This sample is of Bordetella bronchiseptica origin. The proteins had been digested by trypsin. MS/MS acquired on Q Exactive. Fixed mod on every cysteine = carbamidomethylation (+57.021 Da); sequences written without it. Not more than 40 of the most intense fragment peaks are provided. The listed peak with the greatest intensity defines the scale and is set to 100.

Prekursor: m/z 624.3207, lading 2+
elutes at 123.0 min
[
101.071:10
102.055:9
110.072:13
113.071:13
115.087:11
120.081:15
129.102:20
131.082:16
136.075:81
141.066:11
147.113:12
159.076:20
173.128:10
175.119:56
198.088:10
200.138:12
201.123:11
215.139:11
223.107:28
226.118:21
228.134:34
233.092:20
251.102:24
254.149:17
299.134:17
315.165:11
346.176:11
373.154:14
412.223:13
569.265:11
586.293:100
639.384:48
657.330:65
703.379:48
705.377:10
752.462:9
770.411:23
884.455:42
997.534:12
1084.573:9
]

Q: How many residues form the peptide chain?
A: Length: 11 residues.

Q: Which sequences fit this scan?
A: {"YSLNLAPQADR": 0.99}

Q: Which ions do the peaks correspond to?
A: y1 +R (175.12), y5 (586.29), y6 +A (657.33), y7 +L (770.41), y8 +N (884.46), y9 +L (997.53), y10 +S (1084.57), b2 +YS (251.10), y5-NH3 (569.27), b2-H2O (233.09), b3-H2O (346.18), a2 (223.11), internal SL-CO (173.13), internal LN-CO (200.14), internal SL (201.12), internal PQ (226.12), internal LN (228.13), internal SLN (315.17), imm Q (101.07), imm Y (136.08)

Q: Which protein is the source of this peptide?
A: 3-isopropylmalate dehydrogenase 2 (leuB2, Q7WKH4), residues 308 to 318.

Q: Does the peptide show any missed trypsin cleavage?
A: No site was missed.